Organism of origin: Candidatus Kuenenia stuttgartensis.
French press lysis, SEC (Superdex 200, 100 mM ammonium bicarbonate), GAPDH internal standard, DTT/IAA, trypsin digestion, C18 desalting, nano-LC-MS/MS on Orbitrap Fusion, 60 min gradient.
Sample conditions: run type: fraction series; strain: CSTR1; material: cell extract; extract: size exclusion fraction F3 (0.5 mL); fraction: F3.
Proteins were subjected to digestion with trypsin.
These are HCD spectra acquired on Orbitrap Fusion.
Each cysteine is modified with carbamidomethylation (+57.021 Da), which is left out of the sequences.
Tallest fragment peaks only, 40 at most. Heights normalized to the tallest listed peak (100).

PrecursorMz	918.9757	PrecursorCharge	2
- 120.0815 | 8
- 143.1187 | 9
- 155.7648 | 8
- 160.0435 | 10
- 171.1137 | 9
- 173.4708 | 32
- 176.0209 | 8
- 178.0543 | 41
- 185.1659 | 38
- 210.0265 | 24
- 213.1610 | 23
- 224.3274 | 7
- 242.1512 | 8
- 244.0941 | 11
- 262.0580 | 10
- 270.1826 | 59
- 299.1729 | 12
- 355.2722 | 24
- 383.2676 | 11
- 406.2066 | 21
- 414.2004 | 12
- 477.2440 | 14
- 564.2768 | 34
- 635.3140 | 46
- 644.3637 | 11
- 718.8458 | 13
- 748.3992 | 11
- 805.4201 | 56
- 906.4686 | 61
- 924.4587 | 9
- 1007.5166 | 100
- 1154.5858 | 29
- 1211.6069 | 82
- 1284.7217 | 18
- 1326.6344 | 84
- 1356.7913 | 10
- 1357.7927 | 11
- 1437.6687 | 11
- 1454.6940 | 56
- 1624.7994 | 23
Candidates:
#1 VIGLQDGFTTGLASAGSSR | secure
Elemental formula: C78H129N23O28; Theoretical neutral mass: 1835.9377 Da; Error: -0.5 ppm; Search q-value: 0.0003; Taxon: Kuenenia stuttgartiensis; Peptide ends: one end was not made by the enzyme; Residues the ladder does not order: V1-I2, G16-R19
Fragment assignments: 406.2066 is y4, 477.2440 is y5, 564.2768 is y6, 635.3140 is y7, 748.3992 is y8, 805.4201 is y9, 906.4686 is y10, 1007.5166 is y11, 1154.5858 is y12, 1211.6069 is y13, 1326.6344 is y14, 1454.6940 is y15, 1624.7994 is y17, 213.1610 is b2, 270.1826 is b3, 383.2676 is b4, 1437.6687 is y15-17, 718.8458 is y15-18^2, 185.1659 is a2, 355.2722 is a4, 143.1187 is internal IG-28, 171.1137 is internal IG, 242.1512 is internal LQ, 244.0941 is internal QD, 299.1729 is internal GLQ, 414.2004 is internal GLQD, 120.0815 is imm. F